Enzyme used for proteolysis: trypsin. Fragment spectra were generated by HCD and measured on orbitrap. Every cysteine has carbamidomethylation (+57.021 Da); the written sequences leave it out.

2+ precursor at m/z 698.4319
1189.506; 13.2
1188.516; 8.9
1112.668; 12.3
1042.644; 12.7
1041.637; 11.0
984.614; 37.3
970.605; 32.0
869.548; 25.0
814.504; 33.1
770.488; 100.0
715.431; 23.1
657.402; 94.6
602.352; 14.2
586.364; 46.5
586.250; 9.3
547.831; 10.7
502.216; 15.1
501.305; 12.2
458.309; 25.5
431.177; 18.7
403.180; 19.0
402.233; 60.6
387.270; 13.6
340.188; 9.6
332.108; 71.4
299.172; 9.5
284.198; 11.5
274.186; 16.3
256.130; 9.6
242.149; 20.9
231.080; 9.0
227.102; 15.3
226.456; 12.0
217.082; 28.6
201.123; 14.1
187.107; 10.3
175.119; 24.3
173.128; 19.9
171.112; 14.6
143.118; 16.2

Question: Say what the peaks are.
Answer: 402.233 = y4, 984.614 = y10, 814.504 = y8, 715.431 = y7, 143.118 = a2, 171.112 = b2, 602.352 = y6, 201.123 = y2-NH3, 1112.668 = y11, 501.305 = y5, 284.198 = b3, 547.831 = y11-H2O^2, 256.130 = internal-PSA, 299.172 = internal-LQG

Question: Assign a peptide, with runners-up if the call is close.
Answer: GLLQGIVLTVPSAK [very high, 99%]